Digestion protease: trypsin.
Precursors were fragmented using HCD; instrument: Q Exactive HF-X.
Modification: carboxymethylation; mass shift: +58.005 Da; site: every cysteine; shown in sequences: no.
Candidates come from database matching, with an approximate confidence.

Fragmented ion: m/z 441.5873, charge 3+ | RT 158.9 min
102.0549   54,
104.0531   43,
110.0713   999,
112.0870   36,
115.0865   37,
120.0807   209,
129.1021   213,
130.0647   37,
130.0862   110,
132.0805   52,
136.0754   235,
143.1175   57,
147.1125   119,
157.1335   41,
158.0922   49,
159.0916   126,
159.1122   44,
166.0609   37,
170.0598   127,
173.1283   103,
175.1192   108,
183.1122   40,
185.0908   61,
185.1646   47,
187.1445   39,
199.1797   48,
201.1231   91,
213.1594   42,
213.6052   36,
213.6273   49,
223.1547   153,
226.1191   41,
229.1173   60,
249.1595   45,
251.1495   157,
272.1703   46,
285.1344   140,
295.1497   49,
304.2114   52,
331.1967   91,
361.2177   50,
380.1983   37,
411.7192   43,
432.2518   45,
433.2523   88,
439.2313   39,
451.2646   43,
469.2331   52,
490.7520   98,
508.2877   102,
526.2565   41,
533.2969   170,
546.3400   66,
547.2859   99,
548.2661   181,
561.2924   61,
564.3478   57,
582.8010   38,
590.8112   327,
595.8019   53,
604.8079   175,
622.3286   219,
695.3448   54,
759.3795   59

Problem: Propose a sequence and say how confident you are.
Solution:
#1 HLVTLHNFVSR, probability 90%

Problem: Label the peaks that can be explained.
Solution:
110.0713 imm. H
622.3286 y5+
120.0807 imm. F
251.1495 b2+
223.1547 a2+
175.1192 y1+
508.2877 y4+
433.2523 b4-H2O+
546.3400 b5-H2O+
759.3795 y6+
564.3478 b5+
361.2177 y3+
158.0922 y1-NH3+
451.2646 b4+
380.1983 y6++
112.0870 imm. R-NH3

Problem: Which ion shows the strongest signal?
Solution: That peak, m/z 110.0713, is imm. H: the immonium ion of histidine.

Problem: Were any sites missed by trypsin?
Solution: There are none.

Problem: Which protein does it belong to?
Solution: Dystonin (DST, F6XJZ9, Callithrix jacchus), residues 370 to 380.